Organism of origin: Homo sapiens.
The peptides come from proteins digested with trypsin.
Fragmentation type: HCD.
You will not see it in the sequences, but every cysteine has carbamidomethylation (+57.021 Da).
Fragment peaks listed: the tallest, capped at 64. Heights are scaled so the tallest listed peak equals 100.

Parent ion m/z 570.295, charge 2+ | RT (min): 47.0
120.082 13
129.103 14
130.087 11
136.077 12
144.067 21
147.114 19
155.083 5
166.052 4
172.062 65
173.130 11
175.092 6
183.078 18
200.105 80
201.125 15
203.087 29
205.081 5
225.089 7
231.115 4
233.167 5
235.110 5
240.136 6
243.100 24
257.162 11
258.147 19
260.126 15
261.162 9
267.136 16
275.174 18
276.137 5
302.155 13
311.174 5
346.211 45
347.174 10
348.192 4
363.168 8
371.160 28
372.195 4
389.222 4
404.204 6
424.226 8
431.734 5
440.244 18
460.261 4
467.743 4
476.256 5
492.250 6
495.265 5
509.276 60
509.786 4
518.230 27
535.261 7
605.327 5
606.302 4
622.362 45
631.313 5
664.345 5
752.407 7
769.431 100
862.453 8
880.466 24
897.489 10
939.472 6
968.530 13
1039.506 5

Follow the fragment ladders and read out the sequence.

Precursor m/z 570.295, charge 2+, neutral mass 1138.575 Da.

The y ladder begins at 19.018 (water plus a proton) and is read from the C-terminus:
y1 147.114: +128.096 = K
y2 275.174: +128.060 = Q
y3 346.211: +71.037 = A
y4 509.276: +163.065 = Y
y5 622.362: +113.086 = L/I
y6 769.431: +147.069 = F
y7 897.489: +128.058 = Q
y8 968.530: +71.041 = A
MH+ - last y ion: 171.05 = possibly G + N

Here is the b series, read from the N-terminus and starting from a proton (1.007):
b 172.062: +171.055 = possibly G + N
b 243.100: +71.038 = A
b 371.160: +128.060 = Q
b 518.230: +147.070 = F
b 631.313: +113.083 = L/I

The steps fix <171.055>AQFLYAQK, where a mass stands for residues that they leave open. L stands for leucine or isoleucine, which have the same mass.

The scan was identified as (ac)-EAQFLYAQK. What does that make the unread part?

171.055 Da is (ac)-E, whose residues add up to 171.053.
Calculated mass 1138.566 Da; observed 1138.575 Da.

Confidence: 99%
Marked peaks:
  120.082 imm F
  129.103 y1-H2O
  130.087 y1-NH3
  136.077 imm Y
  144.067 a1
  147.114 y1
  172.062 b1
  200.105 int(AQ)
  225.089 b2-H2O
  233.167 int(FL-CO)
  235.110 int(YA)
  243.100 b2
  257.162 y2-H2O
  258.147 y2-NH3
  261.162 int(FL)
  275.174 y2
  276.137 int(QF)
  346.211 y3
  347.174 int(AQF)
  348.192 int(LYA)
  363.168 int(YAQ)
  371.160 b3
  389.222 int(QFL)
  424.226 int(FLY)
  460.261 int(AQFL)
  476.256 y8-NH3²⁺
  492.250 y4-NH3
  495.265 int(FLYA)
  509.276 y4
  518.230 b4
  622.362 y5
  631.313 b5
  752.407 y6-NH3
  769.431 y6
  880.466 y7-NH3
  897.489 y7
  968.530 y8